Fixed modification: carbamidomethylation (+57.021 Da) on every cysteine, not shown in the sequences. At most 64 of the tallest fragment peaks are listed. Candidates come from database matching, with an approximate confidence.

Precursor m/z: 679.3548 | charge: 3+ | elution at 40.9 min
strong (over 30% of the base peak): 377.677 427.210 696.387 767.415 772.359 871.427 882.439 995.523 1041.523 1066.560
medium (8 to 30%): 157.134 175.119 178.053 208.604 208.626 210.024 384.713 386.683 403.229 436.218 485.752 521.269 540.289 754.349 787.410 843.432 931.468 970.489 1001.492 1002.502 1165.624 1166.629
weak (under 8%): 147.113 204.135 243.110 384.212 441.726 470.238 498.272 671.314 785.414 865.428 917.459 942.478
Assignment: TRPDGSGTVVALDAGVHAQGK, 99%
Modified residues: none
Formula: C85H142N28O30
Error: -1.0 ppm
Backbone bonds with an ion: 13 of 20
Source protein: Phosphoribosyl-ATP pyrophosphatase (hisE, A0A9R0UA92)
Position in protein: 17-37
Taxon: Amycolatopsis mediterranei
Order not shown by the fragments: T1-D4, G5-G7, G15-V16, A18-Q19
Interpreted peaks: b9 at 871.427 | y9 at 882.439 | y11 at 1066.560 | b11 at 1041.523 | b8 at 772.359 | y7 at 696.387 | y8 at 767.415 | y10 at 995.523 | b8-18(2+) at 377.677 | b9-18(2+) at 427.210 | b8-18 at 754.349 | b10 at 970.489 | y5 at 540.289 | b10(2+) at 485.752 | b9(2+) at 436.218 | y4 at 403.229 | a9 at 843.432 | y12 M+1 at 1166.629 | y12 at 1165.624 | b11(2+) at 521.269 | b8(2+) at 386.683 | y8(2+) at 384.212 | y10(2+) at 498.272 | b7 at 671.314 | y9(2+) at 441.726 | y1 at 147.113 | b4 at 470.238 | y9-17 at 865.428 | y2 at 204.135

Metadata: Species: Amycolatopsis mediterranei S699. Cells lysed in SDS/DTT buffer with heat-freeze cycles and bead beating, acetone/TCA precipitation, trypsin digestion (in-solution or in-gel), nanoLC C18 reversed-phase with data-dependent MS/MS on an Orbitrap. The proteins underwent trypsin digestion. Spectrometer: Q Exactive.